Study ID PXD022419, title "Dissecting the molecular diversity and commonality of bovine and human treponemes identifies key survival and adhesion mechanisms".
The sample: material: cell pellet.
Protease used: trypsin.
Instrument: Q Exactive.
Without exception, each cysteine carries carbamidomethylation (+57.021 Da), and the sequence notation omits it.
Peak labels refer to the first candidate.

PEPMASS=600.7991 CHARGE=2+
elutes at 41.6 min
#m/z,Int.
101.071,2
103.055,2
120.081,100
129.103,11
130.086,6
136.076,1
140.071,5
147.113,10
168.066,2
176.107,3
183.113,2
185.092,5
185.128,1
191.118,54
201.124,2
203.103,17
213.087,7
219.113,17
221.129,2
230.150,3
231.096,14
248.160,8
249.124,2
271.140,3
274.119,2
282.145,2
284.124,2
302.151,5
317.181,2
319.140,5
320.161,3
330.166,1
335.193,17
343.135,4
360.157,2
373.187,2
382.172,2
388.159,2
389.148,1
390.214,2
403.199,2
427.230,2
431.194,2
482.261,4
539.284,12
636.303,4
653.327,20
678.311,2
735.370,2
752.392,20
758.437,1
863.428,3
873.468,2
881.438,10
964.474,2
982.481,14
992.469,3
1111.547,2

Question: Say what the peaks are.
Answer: 147.113 -> y1 +K | 248.160 -> y2 +T | 335.193 -> y3 +S | 482.261 -> y4 +F | 539.284 -> y5 +G | 653.327 -> y6 +N | 752.392 -> y7 +V | 881.438 -> y8 +E | 982.481 -> y9 +T | 219.113 -> b2 +AF | 320.161 -> b3 +T | 129.103 -> y1-H2O | 130.086 -> y1-NH3 | 230.150 -> y2-H2O | 317.181 -> y3-H2O | 636.303 -> y6-NH3 | 735.370 -> y7-NH3 | 863.428 -> y8-H2O | 964.474 -> y9-H2O | 1111.547 -> y10-H2O | 302.151 -> b3-H2O | 431.194 -> b4-H2O | 191.118 -> a2 | 203.103 -> TE-CO internal | 213.087 -> TE-H2O internal | 221.129 -> FT-CO internal | 231.096 -> TE internal | 249.124 -> FT internal | 271.140 -> VNG internal | 319.140 -> NGF internal | 330.166 -> TEV internal | 120.081 -> imm. F

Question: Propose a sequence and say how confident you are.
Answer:
- AFTEVNGFSTK	almost certain, 99%

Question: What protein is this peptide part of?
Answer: Sodium/glutamate symporter (gltS, A0A0B7GUP9, Treponema phagedenis), residues 355 to 365.